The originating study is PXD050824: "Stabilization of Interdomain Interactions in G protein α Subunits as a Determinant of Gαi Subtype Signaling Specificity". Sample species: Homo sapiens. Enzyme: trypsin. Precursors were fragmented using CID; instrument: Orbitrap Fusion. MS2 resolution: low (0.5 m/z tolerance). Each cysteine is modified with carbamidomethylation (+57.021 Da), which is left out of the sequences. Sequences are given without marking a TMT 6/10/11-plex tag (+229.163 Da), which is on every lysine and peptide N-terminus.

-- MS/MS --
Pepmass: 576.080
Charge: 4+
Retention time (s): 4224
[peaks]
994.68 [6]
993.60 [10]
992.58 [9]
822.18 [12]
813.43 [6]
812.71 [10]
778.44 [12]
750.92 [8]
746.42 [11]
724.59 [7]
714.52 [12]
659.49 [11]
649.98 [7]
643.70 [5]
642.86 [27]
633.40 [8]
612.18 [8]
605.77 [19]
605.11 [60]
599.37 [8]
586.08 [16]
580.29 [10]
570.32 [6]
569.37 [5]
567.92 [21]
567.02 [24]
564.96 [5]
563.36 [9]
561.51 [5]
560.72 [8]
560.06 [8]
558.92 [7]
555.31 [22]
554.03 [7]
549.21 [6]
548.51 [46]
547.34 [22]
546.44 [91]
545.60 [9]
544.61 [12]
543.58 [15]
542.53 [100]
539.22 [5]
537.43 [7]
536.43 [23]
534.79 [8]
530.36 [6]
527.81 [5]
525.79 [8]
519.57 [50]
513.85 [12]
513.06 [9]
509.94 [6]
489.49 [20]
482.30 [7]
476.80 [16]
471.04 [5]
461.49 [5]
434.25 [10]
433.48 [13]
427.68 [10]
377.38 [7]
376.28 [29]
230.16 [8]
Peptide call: THSPSSKDEQSIGLK
Match confidence: very high, 99%
Lower-ranked matches: none
Mods: only the fixed ones; Chemical formula: C91[13C]12H172N23[15N]3O32; Calculated monoisotopic mass: 2300.2945 Da; Matched intensity: 44%; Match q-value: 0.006; Source protein: Receptor-type tyrosine-protein phosphatase F (PTPRF, P10586); Organism: Homo sapiens; Precursor neutral mass: 2300.291 Da
Marked peaks:
y1 +K 376.28
y2 +L 489.49
y3 +G 546.44
y4 +I 659.49
y5 +S 746.42
y8(2+) +DEQ 560.06
y13(3+) 612.18
b3 +THS 555.31
b8(2+) 649.98
b9(2+) +E 714.52
b10(2+) +Q 778.44
b10(3+) 519.57
b11(2+) +S 822.18
b11(3+) 548.51
b13(3+) +IG 605.11
y1+i 377.38
y3+i 547.34